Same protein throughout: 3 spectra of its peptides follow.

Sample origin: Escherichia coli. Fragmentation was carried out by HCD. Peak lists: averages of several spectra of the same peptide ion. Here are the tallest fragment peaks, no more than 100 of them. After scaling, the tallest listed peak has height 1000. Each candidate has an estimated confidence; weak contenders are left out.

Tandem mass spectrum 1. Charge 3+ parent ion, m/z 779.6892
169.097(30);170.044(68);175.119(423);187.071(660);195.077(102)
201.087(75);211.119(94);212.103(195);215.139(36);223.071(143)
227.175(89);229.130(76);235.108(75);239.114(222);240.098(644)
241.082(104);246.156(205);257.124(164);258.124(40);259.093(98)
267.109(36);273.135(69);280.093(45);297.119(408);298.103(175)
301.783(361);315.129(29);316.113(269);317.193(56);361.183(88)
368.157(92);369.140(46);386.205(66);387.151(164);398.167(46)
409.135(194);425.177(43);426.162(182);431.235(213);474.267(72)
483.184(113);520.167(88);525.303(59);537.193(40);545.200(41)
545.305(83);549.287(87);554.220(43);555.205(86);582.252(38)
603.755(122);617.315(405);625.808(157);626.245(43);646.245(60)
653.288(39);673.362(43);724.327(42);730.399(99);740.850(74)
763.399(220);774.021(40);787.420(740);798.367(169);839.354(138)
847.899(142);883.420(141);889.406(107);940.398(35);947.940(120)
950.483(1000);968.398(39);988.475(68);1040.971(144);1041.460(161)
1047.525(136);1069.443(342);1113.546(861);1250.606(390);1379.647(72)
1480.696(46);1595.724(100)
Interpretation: QQGEEAVDTEHYYGLWNAAR - 0.99
Interpreted peaks:
mz,ion
950.48,y8
1113.55,y9
787.42,y7
187.07,internal GE
240.10,b2-NH3
175.12,y1
297.12,b3-NH3
617.32,y5
1250.61,y10
1069.44,b10-H2O
316.11,internal GEE
239.11,b2-H2O
431.24,y4
246.16,y2
426.16,b4-NH3
298.10,internal GEE-H2O
798.37,y13(2+)
257.12,b2
387.15,internal GEEA
1041.46,y18(2+) M+1
625.81,y10(2+)
1040.97,y18(2+)
847.90,y14(2+)
883.42,y15(2+)
839.35,b8-H2O
603.76,b11-H2O(2+)
947.94,y16(2+)
483.18,internal DTEH
241.08,internal EE-H2O
1595.72,y13
730.40,y6
259.09,internal EE
368.16,internal TEH
555.21,b5-NH3
229.13,a2
201.09,internal EA
740.85,y12(2+)
1379.65,y11
317.19,y3
1480.70,y12
425.18,b4-H2O
554.22,b5-H2O
626.25,b6-NH3
724.33,b7-H2O
258.12,b2 M+1
267.11,internal EH
940.40,b9-H2O
315.13,internal QGE

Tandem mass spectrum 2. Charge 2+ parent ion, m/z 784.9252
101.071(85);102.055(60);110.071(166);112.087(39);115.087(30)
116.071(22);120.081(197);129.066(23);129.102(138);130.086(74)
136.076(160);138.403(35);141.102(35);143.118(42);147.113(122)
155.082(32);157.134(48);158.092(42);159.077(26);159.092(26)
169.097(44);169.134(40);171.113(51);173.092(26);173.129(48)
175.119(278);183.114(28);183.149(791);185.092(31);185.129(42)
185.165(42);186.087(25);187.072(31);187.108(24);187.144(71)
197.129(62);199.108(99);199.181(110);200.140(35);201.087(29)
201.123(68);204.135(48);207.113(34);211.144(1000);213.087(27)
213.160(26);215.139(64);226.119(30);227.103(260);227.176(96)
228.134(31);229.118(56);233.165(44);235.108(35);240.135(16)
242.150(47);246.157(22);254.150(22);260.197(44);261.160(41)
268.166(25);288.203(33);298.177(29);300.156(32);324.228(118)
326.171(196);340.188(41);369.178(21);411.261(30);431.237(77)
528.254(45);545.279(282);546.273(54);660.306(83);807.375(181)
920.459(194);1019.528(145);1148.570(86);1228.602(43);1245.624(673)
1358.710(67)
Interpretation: PLLPEVLFDNGQAR - 0.99
Interpreted peaks:
mz,ion
211.14,b2
183.15,a2
1245.62,y11
545.28,y5
175.12,y1
227.10,internal PE
120.08,F immonium
326.17,internal PEV
920.46,y8
807.38,y7
1019.53,y9
324.23,b3
199.18,internal LL-CO
199.11,internal PE-CO
227.18,internal LL
1148.57,y10
101.07,Q immonium
660.31,y6
431.24,y4
201.12,internal EV-CO
1358.71,y12
102.06,E immonium
229.12,internal EV
528.25,y5-NH3
233.17,internal LF-CO
1228.60,y11-NH3
158.09,y1-NH3
185.17,internal VL-CO
261.16,internal LF
340.19,internal LPE
112.09,R-NH3 immonium
213.16,internal VL
186.09,internal GQ
246.16,y2

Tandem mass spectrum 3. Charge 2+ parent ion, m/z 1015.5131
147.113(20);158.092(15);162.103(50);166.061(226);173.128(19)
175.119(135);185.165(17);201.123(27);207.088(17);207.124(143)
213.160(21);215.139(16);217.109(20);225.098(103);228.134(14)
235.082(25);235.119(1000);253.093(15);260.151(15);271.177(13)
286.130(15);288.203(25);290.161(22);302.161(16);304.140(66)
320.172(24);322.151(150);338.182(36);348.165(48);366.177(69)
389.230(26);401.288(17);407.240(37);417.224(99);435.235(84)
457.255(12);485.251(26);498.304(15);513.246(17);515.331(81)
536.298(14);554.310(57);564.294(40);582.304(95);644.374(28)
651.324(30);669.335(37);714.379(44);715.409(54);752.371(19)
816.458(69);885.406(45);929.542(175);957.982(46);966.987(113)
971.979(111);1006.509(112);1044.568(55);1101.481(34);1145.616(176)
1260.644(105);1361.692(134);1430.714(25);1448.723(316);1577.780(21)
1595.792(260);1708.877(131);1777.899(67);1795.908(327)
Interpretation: PHSLFSTDTDLTAENLLR - 0.99
Interpreted peaks:
mz,ion
235.12,b2
1795.91,y16
1448.72,y13
1595.79,y14
1145.62,y10
929.54,y8
322.15,b3
207.12,a2
175.12,y1
1361.69,y12
1708.88,y15
966.99,y17(2+)
1006.51,p-H2O(2+)
1260.64,y11
225.10,internal HS
417.22,b4-H2O
582.30,b5
435.24,b4
515.33,y4
816.46,y7
1777.90,y16-H2O
304.14,b3-H2O
554.31,a5
1044.57,y9
715.41,y6
957.98,y17-H2O(2+)
885.41,b8
564.29,b5-H2O
669.34,b6
407.24,a4
338.18,internal HSL
1101.48,b10
651.32,b6-H2O
644.37,y5
201.12,internal SL
485.25,internal HSLF
1430.71,y13-H2O
288.20,y2
320.17,internal HSL-H2O
1577.78,y14-H2O
217.11,b2-H2O
752.37,b7-H2O
173.13,internal SL-CO
401.29,y3
207.09,internal HS-H2O
215.14,internal LT
498.30,y4-NH3
158.09,y1-NH3
228.13,internal NL
271.18,y2-NH3

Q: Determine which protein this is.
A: Diaminopimelate decarboxylase (lysA, P00861).

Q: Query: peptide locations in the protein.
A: PHSLFSTDTDLTAENLLR (2-19), QQGEEAVDTEHYYGLWNAAR (233-252), PLLPEVLFDNGQAR (390-403).

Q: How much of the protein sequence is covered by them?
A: The covered part amounts to 52 of 420 residues (12%).